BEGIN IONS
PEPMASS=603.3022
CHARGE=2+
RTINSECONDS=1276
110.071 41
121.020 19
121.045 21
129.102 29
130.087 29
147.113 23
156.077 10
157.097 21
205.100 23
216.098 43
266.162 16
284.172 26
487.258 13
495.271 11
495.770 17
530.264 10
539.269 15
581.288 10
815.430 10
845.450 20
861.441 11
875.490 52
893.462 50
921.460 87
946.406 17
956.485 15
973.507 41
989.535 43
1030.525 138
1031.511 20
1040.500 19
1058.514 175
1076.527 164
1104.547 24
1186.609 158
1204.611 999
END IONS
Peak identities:
  147.113 y1
  845.450 y7
  973.507 y8
  487.258 y8 2+
  1104.547 y9
  946.406 b8
  129.102 y1-H2O
  130.087 y1-NH3
  956.485 y8-NH3
  205.100 a2
Rank 1: TMQGDREQLK (confidence 90%)
PTMs: none | Chemical formula: C48H84N16O18S | Calculated mass: 1204.5870 Da | Intensity explained: 10% | Bonds covered: 5 of 9 | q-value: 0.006 | Neutral mass: 1204.590 Da

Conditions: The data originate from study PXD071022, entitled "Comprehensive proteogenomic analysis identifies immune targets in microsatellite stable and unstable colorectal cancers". The specimen is from Homo sapiens. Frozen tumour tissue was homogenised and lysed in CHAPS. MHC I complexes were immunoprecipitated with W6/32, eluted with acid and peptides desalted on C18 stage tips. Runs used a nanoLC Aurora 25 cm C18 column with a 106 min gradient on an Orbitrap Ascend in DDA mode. Was there a digestion step? No, the peptides were measured without protease treatment. These spectra were measured on Orbitrap Ascend.